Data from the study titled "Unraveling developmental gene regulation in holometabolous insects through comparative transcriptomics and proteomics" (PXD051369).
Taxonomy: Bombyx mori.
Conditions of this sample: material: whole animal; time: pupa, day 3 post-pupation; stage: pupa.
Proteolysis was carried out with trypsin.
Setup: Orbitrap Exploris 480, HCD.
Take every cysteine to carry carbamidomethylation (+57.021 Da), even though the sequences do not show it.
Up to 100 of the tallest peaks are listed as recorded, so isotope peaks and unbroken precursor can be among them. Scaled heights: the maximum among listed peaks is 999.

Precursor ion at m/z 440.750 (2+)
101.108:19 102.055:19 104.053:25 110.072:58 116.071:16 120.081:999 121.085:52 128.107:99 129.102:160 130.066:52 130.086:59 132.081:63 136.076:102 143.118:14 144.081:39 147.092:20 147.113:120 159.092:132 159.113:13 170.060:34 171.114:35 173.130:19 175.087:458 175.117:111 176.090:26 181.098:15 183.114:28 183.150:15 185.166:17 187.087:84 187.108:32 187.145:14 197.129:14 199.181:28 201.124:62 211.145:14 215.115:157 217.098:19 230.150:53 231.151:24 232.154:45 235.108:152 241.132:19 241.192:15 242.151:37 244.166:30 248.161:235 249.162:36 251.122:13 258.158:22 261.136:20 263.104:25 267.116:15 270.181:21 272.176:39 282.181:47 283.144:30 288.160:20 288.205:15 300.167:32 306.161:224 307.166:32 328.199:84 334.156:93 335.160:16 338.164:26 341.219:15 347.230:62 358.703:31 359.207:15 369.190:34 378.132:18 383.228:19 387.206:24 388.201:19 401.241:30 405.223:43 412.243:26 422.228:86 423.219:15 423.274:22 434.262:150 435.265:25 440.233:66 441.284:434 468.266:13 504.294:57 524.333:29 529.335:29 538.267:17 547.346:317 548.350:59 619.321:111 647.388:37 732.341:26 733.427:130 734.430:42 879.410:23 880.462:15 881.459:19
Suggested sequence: FWLSVTK [high, 99%]
PTMs: none
Formula: C44H65N9O10
Calculated mass: 879.4854 Da
Matched intensity: 50%
Backbone bonds with an ion: 6 of 6
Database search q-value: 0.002
Protein: Protein RER1 (A0A8R1WIH0)
Position in protein: 121-127
Protein's organism: Bombyx mori
Precursor neutral mass: 879.485 Da
Assignments:
Imm-K 101.108
Imm-F 120.081
Imm-F M+1 121.085
y1-H2O 129.102
y1-NH3 130.086
y1 147.113
Imm-W 159.092
SV-CO internal 159.113
LS-CO internal 173.130
LS-H2O internal 183.114
SV internal 187.108
LS internal 201.124
y2-H2O 230.150
y2 248.161
y2 M+1 249.162
a2 306.161
a2 M+1 307.166
b2 334.156
b2 M+1 335.160
y3 347.230
y6-NH3++ 358.703
y6-NH3++ M+1 359.207
WLS-H2O internal 369.190
WLS internal 387.206
LSVT internal 401.241
y4 434.262
y4 M+1 435.265
y5-H2O 529.335
y5 547.346
y5 M+1 548.350
y6 733.427
y6 M+1 734.430